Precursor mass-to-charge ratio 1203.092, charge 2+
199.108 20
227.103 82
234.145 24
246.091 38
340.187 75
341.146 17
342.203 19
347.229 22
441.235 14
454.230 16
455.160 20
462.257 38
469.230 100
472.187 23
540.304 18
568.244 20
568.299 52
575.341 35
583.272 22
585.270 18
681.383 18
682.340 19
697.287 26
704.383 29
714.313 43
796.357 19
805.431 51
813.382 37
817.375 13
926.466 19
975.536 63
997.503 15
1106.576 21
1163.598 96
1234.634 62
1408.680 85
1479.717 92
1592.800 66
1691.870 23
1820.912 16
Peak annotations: 234.145 is y2 +SK, 347.229 is y3 +L, 462.257 is y4 +D, 575.341 is y5 +L, 704.383 is y6 +E, 805.431 is y7 +T, 975.536 is y9 +GL, 1106.576 is y10 +M, 1163.598 is y11 +G, 1234.634 is y12 +A, 1408.680 is y13 +C(pam), 1479.717 is y14 +A, 1592.800 is y15 +L, 1691.870 is y16 +V, 1820.912 is y17 +E, 246.091 is b2 +MN, 472.187 is b4 +PE, 585.270 is b5 +L, 714.313 is b6 +E, 813.382 is b7 +V, 926.466 is b8 +L, 997.503 is b9 +A, 455.160 is b4-NH3, 568.244 is b5-NH3, 697.287 is b6-NH3, 796.357 is b7-NH3, 199.108 is internal PE-CO, 227.103 is internal PE, 340.187 is internal PEL, 341.146 is internal NPE, 342.203 is internal LEV, 454.230 is internal NPEL, 469.230 is internal PELE, 568.299 is internal PELEV, 681.383 is internal PELEVL
Best hit: MNPELEVLAC(pam)AGMGLTELDLSK
Chance of being right: 90%
Modifications: propionamide on C10 | Calculated mass: 2404.1688 Da | Explained intensity: 94% | Bonds covered: 17 of 21 | Neutral mass: 2404.169 Da

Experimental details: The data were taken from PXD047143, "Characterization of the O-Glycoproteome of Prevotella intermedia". The sample under study is from Prevotella intermedia ATCC 25611 = DSM 20706. The sample: strain: ATCC 25611. Proteolysis: trypsin. The mass spectrometer was Orbitrap Fusion Lumos.